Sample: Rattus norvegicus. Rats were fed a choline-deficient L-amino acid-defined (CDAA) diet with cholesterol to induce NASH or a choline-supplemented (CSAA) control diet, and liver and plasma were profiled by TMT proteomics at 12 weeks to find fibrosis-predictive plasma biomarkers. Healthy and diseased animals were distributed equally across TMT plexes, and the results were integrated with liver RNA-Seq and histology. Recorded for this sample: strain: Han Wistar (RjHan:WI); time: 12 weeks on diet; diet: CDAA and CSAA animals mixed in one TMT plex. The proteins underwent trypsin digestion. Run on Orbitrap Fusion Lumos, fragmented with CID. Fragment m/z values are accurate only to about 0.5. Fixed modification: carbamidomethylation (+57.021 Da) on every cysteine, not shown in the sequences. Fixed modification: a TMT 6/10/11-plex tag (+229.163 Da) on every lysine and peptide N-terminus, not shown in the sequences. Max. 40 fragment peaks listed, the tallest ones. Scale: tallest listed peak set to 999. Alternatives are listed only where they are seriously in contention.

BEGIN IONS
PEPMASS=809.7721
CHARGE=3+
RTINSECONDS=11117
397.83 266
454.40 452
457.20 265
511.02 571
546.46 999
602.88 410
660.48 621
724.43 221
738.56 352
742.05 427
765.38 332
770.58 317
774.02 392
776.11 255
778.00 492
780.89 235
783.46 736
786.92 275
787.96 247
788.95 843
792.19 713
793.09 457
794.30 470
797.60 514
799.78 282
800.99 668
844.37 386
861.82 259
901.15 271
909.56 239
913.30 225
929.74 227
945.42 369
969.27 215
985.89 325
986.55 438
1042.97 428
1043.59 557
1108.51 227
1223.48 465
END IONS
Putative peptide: SVALGHLLAIDYTGCGINPAR
How sure: confident
Alternatives: none close
Calculated monoisotopic mass: 2426.2943 Da
Mass error: +0.1 ppm
Intensity explained: 44%
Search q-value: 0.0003
Protein: Aquaporin-1 (Aqp1, P29975)
Location: 175-195
Species: Rattus norvegicus
Precursor neutral mass: 2426.294 Da
Cleavage: one end was not made by the enzyme
Peak labels:
- 397.83: b_6²⁺
- 454.40: b_7²⁺
- 457.20: y_4
- 511.02: b_8²⁺
- 546.46: b_9²⁺
- 602.88: b_10²⁺
- 660.48: b_11²⁺
- 742.05: b_12²⁺
- 794.30: b_6
- 844.37: y_8
- 901.15: b_15²⁺
- 929.74: b_16²⁺
- 945.42: y_9
- 985.89: b_17²⁺
- 1042.97: b_18²⁺
- 1108.51: y_10
- 1223.48: y_11